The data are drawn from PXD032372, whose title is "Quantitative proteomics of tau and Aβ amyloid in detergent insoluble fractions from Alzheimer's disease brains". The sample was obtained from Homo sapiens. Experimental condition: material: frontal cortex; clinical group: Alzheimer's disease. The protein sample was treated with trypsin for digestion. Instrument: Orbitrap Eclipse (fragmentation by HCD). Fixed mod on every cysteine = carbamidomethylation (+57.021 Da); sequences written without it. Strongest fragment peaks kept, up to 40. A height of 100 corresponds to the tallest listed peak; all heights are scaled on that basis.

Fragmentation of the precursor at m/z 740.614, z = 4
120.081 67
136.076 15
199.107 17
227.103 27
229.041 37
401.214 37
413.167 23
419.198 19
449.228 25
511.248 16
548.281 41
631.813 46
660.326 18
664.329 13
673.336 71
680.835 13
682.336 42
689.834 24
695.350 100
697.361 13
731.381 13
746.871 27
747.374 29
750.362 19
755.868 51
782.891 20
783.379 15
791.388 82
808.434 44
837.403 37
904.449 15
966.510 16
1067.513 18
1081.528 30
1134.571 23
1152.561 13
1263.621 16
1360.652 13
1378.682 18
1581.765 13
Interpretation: RPSGSQHSPSLQTFAPEADGTIFFPER
Conf.: 0.99
Mods: none
Monoisotopic mass: 2958.4260 Da
Protein's organism: Homo sapiens
Neutral mass: 2958.427 Da
Order taken from the database: R1-H7, P9-S10, P16-E17, G20-T21, P25-R27
Fragment matches: 120.081 Imm-F | 199.107 int. PE-CO | 227.103 int. PE | 401.214 y3 | 413.167 int. PEAD | 419.198 b8++ | 511.248 b10++ | 548.281 y4 | 631.813 b12++ | 673.336 b13-H2O++ | 680.835 y12-H2O++ | 682.336 b13++ | 689.834 y12++ | 695.350 y5 | 746.871 b14-H2O++ | 747.374 b14-NH3++ | 750.362 b7 | 755.868 b14++ | 782.891 b15-NH3++ | 791.388 b15++ | 808.434 y6 | 837.403 b8 | 904.449 b17++ | 966.510 y8 | 1067.513 b21-H2O++ | 1081.528 y9 | 1134.571 b11 | 1152.561 y10 | 1263.621 y11-H2O | 1360.652 y12-H2O | 1378.682 y12 | 1581.765 b15